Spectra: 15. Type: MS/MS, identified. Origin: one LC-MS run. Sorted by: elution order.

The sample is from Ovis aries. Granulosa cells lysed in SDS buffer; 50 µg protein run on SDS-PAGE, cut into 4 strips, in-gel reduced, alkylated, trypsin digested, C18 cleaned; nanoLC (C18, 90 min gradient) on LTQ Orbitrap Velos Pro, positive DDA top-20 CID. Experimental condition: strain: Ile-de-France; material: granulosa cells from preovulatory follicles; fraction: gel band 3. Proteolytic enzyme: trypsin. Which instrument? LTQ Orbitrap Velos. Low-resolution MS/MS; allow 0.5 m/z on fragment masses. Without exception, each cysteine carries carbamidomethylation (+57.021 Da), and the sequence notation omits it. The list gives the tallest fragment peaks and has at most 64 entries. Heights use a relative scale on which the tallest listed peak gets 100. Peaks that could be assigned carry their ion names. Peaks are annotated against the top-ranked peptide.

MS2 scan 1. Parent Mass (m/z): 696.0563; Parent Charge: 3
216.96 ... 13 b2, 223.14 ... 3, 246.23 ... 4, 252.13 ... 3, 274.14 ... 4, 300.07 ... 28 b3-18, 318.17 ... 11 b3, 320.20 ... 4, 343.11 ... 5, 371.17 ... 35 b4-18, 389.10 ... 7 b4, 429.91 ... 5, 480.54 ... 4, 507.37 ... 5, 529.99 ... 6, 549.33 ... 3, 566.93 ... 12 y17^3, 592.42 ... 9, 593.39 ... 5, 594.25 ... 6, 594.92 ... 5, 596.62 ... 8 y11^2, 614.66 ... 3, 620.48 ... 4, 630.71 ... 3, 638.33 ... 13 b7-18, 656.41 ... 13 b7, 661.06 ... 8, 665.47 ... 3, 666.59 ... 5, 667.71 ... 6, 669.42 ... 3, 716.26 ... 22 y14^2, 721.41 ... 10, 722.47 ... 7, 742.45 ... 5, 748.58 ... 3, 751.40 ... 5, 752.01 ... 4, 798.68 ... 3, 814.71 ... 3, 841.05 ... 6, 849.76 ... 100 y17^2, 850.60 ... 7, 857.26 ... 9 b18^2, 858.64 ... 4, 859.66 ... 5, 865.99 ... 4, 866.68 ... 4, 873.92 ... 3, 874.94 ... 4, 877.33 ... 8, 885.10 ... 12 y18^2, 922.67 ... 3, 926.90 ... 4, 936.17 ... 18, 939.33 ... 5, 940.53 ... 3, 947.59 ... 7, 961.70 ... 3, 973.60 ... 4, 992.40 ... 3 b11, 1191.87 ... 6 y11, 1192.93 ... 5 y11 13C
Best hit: SETAPVAPAAPPPAEKTPVKK (0.90)
Calculated monoisotopic mass: 2085.1470 Da
Protein: Uncharacterized protein (JEQ12_010686, A0A6P3T3Z3)
Precursor neutral mass: 2085.147 Da

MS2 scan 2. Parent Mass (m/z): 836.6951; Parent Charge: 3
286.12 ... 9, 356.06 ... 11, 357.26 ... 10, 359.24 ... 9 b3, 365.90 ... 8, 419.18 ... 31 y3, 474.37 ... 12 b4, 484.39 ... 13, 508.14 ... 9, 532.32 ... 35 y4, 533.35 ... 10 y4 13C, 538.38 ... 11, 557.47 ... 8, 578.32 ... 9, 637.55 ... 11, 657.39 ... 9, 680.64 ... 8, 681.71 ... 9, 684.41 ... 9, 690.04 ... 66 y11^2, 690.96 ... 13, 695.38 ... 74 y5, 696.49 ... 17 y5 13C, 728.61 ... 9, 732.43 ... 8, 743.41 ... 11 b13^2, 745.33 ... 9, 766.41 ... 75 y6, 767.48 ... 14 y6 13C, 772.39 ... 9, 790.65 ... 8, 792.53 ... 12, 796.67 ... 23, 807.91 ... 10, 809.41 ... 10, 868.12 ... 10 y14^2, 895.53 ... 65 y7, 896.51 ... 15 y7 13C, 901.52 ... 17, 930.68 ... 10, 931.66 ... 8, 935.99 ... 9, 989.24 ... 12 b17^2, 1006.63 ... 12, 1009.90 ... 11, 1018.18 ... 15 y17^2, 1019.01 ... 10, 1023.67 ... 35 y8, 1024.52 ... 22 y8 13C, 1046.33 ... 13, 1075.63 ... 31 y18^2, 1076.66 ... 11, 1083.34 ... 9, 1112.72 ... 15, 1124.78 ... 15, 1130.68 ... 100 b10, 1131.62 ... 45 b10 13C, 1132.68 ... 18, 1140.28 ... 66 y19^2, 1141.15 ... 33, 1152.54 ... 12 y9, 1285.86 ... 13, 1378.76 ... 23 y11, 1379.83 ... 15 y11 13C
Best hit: TQEDGNERAEPEEQEAYLRED (0.99)
Calculated monoisotopic mass: 2507.0684 Da
Precursor neutral mass: 2507.063 Da

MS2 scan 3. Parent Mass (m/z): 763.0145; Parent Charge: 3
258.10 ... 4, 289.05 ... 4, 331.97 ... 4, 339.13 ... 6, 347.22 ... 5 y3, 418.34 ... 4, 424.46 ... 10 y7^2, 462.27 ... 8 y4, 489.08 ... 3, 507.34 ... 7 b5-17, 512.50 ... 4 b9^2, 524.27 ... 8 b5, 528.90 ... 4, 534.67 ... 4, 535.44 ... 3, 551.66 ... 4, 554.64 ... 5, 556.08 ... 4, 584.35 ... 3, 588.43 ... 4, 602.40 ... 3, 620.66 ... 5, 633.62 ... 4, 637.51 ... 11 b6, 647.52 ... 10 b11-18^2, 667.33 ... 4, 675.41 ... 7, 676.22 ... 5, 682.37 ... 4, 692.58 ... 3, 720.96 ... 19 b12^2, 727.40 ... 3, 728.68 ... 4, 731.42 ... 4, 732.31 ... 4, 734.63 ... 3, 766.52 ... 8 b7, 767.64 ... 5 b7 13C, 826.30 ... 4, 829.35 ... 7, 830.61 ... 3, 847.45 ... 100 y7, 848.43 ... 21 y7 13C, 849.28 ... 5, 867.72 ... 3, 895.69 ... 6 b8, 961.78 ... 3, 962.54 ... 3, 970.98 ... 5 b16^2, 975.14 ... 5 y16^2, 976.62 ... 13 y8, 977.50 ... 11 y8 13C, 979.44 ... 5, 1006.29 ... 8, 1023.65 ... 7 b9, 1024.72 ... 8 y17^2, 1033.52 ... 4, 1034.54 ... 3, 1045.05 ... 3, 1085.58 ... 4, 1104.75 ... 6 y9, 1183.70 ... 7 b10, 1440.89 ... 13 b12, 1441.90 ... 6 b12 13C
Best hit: [Gln->pyro-Glu]-QKVGQLEEQCQEPCQDTVK (0.99)
Calculated monoisotopic mass: 2286.0256 Da
Precursor neutral mass: 2286.022 Da

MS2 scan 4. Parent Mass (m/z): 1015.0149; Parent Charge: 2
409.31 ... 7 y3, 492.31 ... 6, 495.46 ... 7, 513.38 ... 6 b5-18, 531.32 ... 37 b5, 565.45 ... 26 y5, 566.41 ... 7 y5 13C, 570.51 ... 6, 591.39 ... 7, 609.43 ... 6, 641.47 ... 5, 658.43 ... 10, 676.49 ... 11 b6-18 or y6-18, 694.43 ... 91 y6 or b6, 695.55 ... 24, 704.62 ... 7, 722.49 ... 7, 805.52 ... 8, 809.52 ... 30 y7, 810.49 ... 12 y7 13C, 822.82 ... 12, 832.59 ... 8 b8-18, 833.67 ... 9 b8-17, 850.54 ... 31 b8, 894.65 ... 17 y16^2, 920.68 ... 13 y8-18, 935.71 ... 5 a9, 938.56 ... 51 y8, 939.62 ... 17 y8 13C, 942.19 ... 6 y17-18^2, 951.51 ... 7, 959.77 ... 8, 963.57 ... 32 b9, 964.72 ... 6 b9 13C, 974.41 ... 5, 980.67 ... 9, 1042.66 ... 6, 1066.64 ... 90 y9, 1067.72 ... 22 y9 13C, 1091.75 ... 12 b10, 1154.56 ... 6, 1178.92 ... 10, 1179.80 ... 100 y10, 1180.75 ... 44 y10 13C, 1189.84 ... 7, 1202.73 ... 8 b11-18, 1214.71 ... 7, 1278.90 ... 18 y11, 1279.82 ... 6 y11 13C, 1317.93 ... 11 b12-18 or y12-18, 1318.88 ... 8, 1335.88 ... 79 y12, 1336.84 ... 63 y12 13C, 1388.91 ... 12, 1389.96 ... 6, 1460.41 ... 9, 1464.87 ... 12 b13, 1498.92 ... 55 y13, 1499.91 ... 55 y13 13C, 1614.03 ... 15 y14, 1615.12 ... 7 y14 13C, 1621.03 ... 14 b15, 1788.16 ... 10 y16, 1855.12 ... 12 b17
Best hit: KLSSDYGVLKEDEGVAYR (0.99)
Calculated monoisotopic mass: 2028.0164 Da
Precursor neutral mass: 2028.015 Da

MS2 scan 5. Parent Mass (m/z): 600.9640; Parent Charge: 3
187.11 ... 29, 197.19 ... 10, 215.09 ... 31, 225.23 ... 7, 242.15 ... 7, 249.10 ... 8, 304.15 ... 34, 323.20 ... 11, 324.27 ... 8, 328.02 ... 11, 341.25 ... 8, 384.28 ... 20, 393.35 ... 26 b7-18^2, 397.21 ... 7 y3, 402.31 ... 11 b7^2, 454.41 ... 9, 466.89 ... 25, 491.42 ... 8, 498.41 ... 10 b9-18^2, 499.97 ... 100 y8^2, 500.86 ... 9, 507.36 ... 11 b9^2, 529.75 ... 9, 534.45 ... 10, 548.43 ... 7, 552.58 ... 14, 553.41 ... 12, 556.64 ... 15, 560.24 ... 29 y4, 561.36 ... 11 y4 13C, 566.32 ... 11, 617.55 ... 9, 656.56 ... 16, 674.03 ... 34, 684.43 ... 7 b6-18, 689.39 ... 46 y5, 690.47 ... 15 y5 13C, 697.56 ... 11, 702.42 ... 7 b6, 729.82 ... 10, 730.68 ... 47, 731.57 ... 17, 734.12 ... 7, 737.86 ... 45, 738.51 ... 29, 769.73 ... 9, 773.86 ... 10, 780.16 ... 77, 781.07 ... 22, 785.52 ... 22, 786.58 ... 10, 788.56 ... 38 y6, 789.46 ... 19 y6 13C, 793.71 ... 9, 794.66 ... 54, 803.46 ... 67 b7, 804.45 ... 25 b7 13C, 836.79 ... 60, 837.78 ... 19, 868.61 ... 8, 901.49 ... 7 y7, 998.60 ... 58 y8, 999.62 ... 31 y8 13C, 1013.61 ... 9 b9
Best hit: AYHTQTTPLVEYYSK (0.99)
Calculated monoisotopic mass: 1799.8730 Da
Protein: Adenylate kinase 2 (AK2, A0AC11C3V2)
Precursor neutral mass: 1799.870 Da

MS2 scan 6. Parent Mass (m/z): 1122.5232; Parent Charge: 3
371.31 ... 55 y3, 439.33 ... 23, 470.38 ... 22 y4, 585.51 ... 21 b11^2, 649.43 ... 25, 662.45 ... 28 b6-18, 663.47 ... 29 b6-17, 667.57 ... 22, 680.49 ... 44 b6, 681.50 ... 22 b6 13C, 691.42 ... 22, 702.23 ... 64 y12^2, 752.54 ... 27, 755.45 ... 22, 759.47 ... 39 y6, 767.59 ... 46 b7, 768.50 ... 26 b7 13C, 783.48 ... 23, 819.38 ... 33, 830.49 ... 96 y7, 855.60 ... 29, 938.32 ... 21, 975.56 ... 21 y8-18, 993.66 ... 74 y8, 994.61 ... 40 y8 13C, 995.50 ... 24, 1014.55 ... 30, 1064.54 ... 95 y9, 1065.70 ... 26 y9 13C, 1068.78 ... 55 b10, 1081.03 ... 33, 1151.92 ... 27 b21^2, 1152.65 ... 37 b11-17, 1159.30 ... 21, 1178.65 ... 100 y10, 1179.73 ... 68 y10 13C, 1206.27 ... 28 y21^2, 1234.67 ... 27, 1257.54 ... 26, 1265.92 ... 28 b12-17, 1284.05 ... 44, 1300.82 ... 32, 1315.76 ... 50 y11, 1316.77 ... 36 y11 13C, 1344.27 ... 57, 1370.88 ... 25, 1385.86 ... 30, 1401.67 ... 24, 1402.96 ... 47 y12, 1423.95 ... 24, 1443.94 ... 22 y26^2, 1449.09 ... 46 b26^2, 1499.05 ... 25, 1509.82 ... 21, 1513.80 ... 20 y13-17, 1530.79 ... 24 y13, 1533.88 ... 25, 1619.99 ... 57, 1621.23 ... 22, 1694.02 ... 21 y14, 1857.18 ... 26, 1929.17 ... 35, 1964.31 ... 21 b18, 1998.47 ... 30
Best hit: KSTYSLSSTLTLSSSEYQSHNAYACEVSHK (0.99)
Calculated monoisotopic mass: 3364.5518 Da
Protein: Ig-like domain-containing protein (JEQ12_013893, A0A836A6X3)
Precursor neutral mass: 3364.548 Da

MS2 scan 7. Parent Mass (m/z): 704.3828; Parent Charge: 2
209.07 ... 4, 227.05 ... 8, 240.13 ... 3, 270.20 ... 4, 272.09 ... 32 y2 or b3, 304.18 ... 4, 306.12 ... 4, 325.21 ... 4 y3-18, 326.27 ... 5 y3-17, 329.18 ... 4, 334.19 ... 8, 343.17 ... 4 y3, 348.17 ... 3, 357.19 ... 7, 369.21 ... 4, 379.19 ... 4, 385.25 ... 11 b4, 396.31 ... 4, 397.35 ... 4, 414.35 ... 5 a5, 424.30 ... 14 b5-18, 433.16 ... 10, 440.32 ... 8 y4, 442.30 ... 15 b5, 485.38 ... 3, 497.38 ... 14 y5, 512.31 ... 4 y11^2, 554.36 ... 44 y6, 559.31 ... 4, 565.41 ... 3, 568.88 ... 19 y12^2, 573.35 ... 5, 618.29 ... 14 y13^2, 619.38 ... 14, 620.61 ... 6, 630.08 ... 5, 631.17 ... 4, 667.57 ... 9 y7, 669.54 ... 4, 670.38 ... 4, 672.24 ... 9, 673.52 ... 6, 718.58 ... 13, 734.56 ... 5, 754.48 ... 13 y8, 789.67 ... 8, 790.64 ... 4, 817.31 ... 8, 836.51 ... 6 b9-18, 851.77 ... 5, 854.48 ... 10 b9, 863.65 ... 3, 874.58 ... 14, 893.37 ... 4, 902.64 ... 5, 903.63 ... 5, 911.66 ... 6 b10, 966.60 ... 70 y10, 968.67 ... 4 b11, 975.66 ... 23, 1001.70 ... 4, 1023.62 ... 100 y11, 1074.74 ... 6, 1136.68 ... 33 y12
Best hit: TAVLGPDSIGGPAPR (0.99)
Calculated monoisotopic mass: 1406.7518 Da
Precursor neutral mass: 1406.751 Da

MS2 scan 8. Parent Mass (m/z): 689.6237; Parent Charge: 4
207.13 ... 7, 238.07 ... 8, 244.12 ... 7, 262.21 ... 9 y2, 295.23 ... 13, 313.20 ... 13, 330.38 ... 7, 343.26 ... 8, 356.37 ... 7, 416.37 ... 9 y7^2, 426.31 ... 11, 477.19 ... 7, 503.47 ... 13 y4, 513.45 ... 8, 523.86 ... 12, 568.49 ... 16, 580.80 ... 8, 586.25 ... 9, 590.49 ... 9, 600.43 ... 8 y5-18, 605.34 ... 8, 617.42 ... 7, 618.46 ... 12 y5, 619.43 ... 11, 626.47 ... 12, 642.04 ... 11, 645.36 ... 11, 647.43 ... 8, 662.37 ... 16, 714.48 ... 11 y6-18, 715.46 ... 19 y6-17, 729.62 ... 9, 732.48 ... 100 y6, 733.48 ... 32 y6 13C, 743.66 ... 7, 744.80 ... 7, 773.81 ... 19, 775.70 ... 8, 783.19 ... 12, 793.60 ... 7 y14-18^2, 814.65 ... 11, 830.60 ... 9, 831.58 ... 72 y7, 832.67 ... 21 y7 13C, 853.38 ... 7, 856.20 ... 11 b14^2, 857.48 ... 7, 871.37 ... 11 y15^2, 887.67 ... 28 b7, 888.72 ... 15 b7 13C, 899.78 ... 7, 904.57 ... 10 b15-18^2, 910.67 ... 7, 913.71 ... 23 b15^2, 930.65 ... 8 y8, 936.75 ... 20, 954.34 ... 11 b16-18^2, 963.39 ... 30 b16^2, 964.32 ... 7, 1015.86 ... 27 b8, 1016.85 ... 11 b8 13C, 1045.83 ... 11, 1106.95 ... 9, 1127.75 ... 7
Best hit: IIRPFFLKHESQVDDVVNDLKDK (0.90)
Calculated monoisotopic mass: 2754.4705 Da
Precursor neutral mass: 2754.466 Da

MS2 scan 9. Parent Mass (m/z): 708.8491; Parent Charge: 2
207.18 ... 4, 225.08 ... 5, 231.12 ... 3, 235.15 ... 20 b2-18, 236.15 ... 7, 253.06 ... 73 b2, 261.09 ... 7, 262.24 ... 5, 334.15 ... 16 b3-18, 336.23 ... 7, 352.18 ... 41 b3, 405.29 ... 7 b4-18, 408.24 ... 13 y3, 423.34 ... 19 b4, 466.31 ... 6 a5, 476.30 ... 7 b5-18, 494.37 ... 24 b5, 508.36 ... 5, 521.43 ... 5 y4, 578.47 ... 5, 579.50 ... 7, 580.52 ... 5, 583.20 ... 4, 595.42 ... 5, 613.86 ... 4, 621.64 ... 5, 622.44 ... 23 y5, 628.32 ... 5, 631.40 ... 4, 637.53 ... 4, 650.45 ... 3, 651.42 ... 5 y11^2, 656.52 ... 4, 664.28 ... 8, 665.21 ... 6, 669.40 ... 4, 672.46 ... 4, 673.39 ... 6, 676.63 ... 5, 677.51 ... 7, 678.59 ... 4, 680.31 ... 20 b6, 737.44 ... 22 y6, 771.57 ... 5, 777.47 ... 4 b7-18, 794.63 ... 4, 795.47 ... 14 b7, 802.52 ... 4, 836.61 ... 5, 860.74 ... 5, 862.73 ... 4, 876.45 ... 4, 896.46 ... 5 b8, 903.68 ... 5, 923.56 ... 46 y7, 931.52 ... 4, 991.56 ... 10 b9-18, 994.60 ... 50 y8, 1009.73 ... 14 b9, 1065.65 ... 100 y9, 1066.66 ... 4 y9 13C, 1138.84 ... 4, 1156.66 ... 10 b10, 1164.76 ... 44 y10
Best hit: DHVAAWDTIFNK (0.99)
Calculated monoisotopic mass: 1415.6834 Da
Precursor neutral mass: 1415.684 Da

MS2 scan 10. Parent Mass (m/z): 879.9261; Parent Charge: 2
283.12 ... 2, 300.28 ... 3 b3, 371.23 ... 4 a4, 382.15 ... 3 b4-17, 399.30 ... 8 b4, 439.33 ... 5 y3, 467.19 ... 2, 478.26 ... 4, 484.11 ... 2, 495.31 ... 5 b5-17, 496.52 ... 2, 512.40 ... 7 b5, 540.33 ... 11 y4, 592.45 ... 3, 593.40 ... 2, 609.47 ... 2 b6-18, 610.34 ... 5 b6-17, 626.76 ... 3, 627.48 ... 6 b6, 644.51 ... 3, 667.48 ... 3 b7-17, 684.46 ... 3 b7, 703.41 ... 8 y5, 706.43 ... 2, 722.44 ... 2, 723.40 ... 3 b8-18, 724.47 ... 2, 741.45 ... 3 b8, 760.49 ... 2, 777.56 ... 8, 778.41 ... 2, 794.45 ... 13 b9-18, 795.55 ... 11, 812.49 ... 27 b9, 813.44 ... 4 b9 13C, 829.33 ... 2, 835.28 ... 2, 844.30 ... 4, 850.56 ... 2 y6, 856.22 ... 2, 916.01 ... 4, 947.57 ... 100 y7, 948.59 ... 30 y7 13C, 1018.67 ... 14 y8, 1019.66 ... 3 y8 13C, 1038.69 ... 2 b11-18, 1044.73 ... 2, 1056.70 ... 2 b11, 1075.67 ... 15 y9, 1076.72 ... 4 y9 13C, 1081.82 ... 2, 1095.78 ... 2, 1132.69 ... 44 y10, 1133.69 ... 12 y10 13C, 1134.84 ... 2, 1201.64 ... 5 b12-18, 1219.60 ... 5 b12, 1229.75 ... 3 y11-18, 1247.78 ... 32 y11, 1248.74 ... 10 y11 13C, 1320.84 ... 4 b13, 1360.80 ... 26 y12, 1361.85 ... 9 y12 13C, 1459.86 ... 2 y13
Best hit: GQNVLDGGAPFYTTYR (0.99)
Calculated monoisotopic mass: 1757.8373 Da
Precursor neutral mass: 1757.838 Da

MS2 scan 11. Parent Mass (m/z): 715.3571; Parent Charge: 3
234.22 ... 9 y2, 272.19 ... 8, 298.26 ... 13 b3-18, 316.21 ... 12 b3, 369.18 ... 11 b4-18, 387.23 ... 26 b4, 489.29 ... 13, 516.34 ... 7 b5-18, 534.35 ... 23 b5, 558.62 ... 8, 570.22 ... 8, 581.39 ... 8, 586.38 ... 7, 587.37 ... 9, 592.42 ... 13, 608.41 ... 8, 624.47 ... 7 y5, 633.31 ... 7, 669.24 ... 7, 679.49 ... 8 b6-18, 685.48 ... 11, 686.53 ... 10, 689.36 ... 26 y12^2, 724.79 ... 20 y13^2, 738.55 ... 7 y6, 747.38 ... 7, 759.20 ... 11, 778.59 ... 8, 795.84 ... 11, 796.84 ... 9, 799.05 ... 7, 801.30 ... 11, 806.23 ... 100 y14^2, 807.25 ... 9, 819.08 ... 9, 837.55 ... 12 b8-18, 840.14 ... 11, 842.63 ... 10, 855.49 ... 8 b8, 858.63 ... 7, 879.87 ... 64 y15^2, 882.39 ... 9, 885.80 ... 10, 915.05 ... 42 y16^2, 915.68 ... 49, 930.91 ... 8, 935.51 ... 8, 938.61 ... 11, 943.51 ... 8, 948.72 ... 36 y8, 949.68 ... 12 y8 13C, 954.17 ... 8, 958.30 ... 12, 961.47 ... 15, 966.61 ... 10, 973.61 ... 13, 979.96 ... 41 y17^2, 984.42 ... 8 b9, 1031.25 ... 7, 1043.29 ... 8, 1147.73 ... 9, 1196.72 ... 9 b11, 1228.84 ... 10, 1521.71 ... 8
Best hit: DAEAFYASEVLPINFKDSK (0.99)
Calculated monoisotopic mass: 2143.0474 Da
Protein: Uncharacterized protein (A0AC11BDH1)
Precursor neutral mass: 2143.049 Da

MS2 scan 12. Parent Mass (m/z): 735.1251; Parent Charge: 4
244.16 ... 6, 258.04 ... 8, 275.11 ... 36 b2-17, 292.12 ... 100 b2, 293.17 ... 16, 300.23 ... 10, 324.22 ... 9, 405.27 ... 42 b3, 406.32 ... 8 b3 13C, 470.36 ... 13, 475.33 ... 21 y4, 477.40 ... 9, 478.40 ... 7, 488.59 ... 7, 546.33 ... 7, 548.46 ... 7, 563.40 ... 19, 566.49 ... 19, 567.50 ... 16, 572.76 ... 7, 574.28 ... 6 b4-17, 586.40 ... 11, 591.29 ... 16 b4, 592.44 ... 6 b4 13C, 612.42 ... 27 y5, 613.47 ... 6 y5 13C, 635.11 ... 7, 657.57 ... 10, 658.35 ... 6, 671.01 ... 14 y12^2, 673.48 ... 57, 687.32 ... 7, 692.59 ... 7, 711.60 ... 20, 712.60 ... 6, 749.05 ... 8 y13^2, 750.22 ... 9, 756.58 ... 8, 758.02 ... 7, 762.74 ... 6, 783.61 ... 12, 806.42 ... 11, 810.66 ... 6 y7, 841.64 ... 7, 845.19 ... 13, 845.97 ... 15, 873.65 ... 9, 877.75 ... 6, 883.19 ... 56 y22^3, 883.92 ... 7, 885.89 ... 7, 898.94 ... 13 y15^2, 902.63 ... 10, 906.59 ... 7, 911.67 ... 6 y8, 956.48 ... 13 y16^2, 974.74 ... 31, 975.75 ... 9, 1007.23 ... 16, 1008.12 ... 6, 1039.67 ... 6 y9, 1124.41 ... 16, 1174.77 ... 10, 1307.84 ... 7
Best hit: YQLWTSFTDWIRPGFQTVVHSVNR (0.99)
Calculated monoisotopic mass: 2936.4722 Da
Precursor neutral mass: 2936.471 Da

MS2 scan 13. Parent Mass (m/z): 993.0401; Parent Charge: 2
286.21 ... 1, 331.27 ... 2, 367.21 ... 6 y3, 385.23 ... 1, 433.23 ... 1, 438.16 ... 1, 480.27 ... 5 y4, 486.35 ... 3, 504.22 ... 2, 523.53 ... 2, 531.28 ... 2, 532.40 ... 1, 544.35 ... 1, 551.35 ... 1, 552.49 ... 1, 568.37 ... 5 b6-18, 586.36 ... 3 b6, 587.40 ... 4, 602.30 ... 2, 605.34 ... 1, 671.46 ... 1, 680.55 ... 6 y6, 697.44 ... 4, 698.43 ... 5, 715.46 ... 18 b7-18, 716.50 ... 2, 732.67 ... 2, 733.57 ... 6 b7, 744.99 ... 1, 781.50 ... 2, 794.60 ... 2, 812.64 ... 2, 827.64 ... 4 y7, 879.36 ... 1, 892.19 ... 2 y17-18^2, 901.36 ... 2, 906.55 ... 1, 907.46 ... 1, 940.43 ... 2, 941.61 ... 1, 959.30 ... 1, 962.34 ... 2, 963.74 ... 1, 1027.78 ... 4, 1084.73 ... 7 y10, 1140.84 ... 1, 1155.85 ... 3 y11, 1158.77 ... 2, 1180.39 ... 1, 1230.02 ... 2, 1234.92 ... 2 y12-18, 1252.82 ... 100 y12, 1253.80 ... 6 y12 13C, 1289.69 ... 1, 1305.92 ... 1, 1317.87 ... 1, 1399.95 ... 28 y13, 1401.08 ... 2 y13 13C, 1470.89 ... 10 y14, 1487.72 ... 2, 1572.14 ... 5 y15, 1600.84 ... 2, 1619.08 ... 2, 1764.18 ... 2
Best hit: LATQTAFPAGSLFSLLYGK (0.99)
Calculated monoisotopic mass: 1984.0670 Da
Precursor neutral mass: 1984.066 Da

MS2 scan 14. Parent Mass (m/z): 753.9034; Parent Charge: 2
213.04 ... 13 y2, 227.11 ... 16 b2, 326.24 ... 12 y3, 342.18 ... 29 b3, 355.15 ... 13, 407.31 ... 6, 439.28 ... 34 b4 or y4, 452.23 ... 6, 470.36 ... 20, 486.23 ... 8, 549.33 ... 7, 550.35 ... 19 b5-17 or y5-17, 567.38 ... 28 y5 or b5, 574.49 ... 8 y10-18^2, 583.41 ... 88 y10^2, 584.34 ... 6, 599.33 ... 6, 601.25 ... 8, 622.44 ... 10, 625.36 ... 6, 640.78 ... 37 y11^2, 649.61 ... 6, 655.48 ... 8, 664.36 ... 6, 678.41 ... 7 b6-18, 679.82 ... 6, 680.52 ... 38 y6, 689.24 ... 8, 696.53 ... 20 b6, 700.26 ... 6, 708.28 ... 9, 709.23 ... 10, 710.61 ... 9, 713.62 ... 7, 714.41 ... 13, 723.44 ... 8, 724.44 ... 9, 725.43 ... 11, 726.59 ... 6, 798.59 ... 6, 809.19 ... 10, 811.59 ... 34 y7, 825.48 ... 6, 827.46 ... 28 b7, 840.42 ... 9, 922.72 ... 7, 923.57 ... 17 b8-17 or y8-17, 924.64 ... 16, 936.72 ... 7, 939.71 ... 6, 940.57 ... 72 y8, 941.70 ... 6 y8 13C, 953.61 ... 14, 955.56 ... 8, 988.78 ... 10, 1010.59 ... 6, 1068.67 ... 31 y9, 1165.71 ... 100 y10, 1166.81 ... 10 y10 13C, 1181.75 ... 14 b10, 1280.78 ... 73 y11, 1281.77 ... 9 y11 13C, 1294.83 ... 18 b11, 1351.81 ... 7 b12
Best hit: LLDPQEMLQLLGH (0.99)
Calculated monoisotopic mass: 1505.7912 Da
Precursor neutral mass: 1505.792 Da

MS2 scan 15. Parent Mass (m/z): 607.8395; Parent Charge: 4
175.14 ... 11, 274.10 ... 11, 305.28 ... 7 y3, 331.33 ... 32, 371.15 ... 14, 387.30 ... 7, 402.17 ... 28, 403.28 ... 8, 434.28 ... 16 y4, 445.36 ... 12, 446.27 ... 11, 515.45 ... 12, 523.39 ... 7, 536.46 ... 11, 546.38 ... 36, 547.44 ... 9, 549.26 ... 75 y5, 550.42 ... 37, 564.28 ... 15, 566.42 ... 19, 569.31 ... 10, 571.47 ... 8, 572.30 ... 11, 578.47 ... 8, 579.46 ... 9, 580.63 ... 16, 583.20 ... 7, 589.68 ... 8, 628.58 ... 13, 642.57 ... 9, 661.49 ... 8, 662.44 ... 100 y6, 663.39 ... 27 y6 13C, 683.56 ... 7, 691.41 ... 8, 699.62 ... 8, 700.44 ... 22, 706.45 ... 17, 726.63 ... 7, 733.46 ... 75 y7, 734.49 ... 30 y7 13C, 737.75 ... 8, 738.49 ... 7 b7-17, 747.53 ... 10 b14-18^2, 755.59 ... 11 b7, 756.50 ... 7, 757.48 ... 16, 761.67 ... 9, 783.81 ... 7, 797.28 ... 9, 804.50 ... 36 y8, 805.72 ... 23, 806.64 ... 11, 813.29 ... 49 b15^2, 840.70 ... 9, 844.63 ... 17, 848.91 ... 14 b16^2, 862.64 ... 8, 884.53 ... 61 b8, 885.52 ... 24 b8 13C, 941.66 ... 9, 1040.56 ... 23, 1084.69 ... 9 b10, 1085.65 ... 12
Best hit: QGLM[Oxidation]PVLESLKVSILAAIDEASK (0.99)
Calculated monoisotopic mass: 2427.3295 Da
Protein: Apolipoprotein A1 (APOA1, A0AC11CS51)
Precursor neutral mass: 2427.329 Da